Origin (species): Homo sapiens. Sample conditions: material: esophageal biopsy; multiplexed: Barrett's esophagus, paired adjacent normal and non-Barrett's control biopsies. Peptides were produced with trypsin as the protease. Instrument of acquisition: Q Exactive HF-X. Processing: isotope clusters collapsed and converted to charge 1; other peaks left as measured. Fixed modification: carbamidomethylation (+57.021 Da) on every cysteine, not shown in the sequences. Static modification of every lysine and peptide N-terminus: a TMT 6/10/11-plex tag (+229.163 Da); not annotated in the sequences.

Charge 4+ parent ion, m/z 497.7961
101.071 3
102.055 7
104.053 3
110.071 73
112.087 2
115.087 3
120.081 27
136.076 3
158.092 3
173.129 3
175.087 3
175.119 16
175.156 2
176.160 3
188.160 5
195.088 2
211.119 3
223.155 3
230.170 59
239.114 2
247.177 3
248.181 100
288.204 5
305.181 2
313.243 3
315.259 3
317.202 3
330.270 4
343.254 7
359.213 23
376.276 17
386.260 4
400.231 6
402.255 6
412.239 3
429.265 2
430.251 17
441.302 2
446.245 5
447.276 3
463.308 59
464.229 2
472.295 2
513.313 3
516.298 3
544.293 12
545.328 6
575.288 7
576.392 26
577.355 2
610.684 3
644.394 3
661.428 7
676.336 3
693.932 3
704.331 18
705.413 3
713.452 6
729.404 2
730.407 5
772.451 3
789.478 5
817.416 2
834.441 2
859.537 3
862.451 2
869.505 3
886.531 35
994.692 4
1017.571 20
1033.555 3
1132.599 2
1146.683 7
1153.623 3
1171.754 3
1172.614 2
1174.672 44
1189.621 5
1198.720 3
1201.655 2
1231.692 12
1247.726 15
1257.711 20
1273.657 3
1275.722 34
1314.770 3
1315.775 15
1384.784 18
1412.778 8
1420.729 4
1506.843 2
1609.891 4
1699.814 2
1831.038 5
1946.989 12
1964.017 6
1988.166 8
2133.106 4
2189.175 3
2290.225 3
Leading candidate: SEEELKTHISK
Reliability: 99%
Formula: C79[13C]12H153N18[15N]3O27
Precursor mass error: -0.3 ppm
Matched intensity: 47%
Bonds covered: 10 of 10
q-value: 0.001
Protein: X-ray repair cross-complementing protein 6 (XRCC6, P12956)
Position in protein: 560-570
Protein's organism: Homo sapiens
Measured neutral mass: 1987.155 Da
Order not fixed by the main ion series: none
Annotated peaks: imm. E (102.055) | imm. H (110.071) | y2-H2O^2 (223.155) | whole tag (230.170) | b1 (317.202) | y1 (376.276) | b2 (446.245) | y2 (463.308) | b3 (575.288) | y3 (576.392) | a4 (676.336) | b4 (704.331) | y4 (713.452) | b5 (817.416) | a6 (1146.683) | y6 (1171.754) | b6 (1174.672) | a7 (1247.726) | b7-H2O (1257.711) | b7 (1275.722) | a8 (1384.784) | b8 (1412.778) | parent (1988.166)